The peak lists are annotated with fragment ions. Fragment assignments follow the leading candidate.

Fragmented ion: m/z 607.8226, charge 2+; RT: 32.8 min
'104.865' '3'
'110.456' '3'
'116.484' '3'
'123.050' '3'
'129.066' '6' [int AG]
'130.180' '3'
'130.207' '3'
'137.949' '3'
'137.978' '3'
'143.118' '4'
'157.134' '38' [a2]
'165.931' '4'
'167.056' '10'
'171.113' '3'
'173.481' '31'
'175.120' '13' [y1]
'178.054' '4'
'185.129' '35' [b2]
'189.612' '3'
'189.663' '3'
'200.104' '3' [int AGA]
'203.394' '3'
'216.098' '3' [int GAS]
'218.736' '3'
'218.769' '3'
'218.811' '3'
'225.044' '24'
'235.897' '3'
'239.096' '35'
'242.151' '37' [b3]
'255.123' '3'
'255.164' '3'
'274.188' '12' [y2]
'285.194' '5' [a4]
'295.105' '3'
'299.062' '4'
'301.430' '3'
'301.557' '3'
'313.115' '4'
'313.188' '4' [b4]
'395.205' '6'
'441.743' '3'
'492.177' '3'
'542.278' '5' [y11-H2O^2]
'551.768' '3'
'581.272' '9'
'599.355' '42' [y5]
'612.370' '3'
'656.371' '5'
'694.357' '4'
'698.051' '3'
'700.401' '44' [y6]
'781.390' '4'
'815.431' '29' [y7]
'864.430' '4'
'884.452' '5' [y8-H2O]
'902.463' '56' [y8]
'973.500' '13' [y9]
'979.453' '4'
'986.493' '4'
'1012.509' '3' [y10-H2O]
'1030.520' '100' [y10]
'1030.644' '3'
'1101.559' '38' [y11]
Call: IAGASDTPVEVR
Confidence: 99%
Modified residues: none; Share of listed intensity explained: 67%; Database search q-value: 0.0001; From protein: DUF4139 domain-containing protein (DVU_0631, Q72EE7); Residues: 205-216; Residues whose order the peaks leave open: P8-E10

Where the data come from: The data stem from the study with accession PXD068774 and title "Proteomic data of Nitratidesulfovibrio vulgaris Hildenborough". The sample under study is from Nitratidesulfovibrio vulgaris str. Hildenborough. The sample: strain: Hildenborough DSM 644; material: whole cell pellet; treatment: no sulfamethoxazole; dose: 0 µM; medium: hydrogen, acetate, sulfate; time: day 31, late stationary phase; extract: tryptic digest of crude extract. Protease used: trypsin. MS instrument: Orbitrap Fusion | fragmentation: HCD.